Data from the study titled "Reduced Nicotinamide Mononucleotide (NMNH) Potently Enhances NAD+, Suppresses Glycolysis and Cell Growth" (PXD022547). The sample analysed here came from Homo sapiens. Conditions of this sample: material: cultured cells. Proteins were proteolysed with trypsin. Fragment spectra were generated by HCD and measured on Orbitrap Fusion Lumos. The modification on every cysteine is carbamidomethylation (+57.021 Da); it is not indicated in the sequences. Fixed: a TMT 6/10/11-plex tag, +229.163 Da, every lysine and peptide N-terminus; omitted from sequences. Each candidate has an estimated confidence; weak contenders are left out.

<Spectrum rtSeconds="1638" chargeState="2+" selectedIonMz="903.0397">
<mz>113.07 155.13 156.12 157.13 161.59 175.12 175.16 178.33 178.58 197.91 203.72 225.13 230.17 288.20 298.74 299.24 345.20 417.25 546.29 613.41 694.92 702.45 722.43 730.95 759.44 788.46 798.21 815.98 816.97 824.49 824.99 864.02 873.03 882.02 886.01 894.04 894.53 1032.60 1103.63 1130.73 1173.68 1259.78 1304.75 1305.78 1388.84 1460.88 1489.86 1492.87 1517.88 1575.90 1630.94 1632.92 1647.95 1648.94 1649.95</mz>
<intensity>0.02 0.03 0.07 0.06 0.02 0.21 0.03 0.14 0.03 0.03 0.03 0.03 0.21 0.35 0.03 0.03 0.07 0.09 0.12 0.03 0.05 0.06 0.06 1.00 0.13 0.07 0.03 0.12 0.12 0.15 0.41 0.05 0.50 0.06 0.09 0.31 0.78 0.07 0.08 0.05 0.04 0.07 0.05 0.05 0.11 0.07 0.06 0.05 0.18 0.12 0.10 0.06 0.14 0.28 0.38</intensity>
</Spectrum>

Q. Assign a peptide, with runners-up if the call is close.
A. DKAKEEELR
P(correct): 99%

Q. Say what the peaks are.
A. y(1) 175.12, whole tag 230.17, y(2) 288.20, b(1) 345.20, y(3) 417.25, y(4) 546.29, b(6)^2 694.92, b(2) 702.45, y(8)-NH3^2 722.43, y(8)^2 730.95, b(7)^2 759.44, b(8)^2 815.98, prec-H2O^2 894.04, prec-NH3^2 894.53, y(6) 1032.60, y(7) 1103.63, b(4) 1130.73, b(5) 1259.78, b(6) 1388.84, y(8) 1460.88, b(7) 1517.88

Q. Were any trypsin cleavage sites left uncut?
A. The count is 2, after K2 and K4.

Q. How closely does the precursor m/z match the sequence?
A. The calculated value is m/z 903.0404, and the resulting error is -0.8 ppm.

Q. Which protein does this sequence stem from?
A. KH domain-containing, RNA-binding, signal transduction-associated protein 1 (KHDRBS1, Q07666), residues 205 to 213 (not unique: other genes encoding it, 2).